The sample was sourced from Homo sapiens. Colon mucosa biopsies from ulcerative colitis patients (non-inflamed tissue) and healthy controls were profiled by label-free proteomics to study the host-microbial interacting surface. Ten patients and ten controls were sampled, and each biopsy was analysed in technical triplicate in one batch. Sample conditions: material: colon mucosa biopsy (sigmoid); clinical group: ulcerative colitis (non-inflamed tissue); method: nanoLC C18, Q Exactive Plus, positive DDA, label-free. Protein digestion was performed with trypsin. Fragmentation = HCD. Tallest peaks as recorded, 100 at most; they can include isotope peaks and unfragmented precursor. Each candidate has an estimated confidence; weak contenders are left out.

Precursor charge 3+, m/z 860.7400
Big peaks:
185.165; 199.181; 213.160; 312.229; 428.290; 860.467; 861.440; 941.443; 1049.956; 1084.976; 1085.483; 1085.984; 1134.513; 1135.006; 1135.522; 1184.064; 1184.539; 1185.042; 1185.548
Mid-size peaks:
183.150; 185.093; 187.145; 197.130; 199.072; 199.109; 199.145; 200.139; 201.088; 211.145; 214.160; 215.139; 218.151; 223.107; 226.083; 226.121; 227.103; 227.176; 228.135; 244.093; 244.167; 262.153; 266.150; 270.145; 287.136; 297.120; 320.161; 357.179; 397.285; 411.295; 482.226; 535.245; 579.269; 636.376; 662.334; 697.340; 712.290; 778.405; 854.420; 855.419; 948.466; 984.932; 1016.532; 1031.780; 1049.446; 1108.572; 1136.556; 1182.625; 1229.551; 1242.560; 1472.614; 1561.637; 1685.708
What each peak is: 262.15 [y2]; 579.27 [y4]; 941.44 [y7]; 1472.61 [y12]; 984.93 [y16++]; 1049.45 [y17++]; 1084.98 [y18++]; 1134.51 [y19++]; 213.16 [b2]; 312.23 [b3]; 411.30 [b4]; 185.17 [a2]; 854.42 [parent-H2O+++]; 1049.96 [y17++ iso1]; 1085.48 [y18++ iso1]; 1085.98 [y18++ iso2]; 1135.01 [y19++ iso1]
What it could be:
1. IVVVAEQRPDASEEDSFQWMSR as its M+1 isotope | 0.60
2. IVVVAEQ[+0.9840]RPDASEEDSFQWMSR | 0.25
The extra dalton could be deamidation or an isotope peak.